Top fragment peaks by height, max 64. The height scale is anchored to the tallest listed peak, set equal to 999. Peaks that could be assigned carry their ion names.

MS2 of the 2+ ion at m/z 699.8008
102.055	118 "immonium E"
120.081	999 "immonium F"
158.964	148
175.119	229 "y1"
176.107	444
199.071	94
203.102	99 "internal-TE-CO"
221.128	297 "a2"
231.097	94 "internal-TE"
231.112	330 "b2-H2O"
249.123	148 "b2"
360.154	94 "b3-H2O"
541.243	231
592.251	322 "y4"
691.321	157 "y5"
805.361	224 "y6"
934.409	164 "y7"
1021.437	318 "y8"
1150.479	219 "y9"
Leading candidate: FTESENVC[Carbamidomethyl]QER (confident)
Chemical formula: C56H87N17O23S
Calculated mass: 1397.5881 Da
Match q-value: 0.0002
Source protein: Afamin (Afm, O89020)
Species: Mus musculus
Stretches of unproven order: F1-T2, C8-E10

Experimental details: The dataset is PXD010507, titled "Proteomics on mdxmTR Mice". organism=Mus musculus. Sample details: strain: mdxmTR; material: skeletal muscle. Enzyme: trypsin. Tandem mass spectra were obtained on Q Exactive.